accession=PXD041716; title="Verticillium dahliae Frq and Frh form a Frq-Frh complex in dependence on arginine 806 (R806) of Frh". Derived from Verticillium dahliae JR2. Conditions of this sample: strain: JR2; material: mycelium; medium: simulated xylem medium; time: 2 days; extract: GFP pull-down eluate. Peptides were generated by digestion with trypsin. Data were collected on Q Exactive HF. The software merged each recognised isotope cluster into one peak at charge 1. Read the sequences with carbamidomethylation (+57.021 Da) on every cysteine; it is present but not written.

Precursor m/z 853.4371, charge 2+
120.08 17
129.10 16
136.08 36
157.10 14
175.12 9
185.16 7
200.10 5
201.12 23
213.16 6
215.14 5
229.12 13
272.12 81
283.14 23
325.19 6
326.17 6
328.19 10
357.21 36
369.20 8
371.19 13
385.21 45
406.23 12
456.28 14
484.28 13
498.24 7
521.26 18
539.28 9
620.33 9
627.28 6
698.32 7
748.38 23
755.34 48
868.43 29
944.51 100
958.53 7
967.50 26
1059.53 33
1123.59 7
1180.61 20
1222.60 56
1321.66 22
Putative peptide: GVDIVYDPVGAVDASTK (confident)
Modified residues: none
Intensity explained: 71%
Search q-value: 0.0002
Observed mass: 1704.860 Da
Order not shown by the fragments: G1-V2, P8-V9, G10-A11, A14-K17
Peak labels:
  406.23 y4
  521.26 y5
  620.33 y6
  748.38 y8
  944.51 y10
  1059.53 y11
  1222.60 y12
  1321.66 y13
  157.10 b2
  272.12 b3
  385.21 b4
  484.28 b5
  129.10 a2
  357.21 a4
  456.28 a5
  185.16 IV-CO internal
  201.12 DI-CO internal
  213.16 IV internal
  229.12 DI internal
  325.19 PVGA internal
  328.19 VDI internal
  539.28 PVGAVD internal
  136.08 imm. Y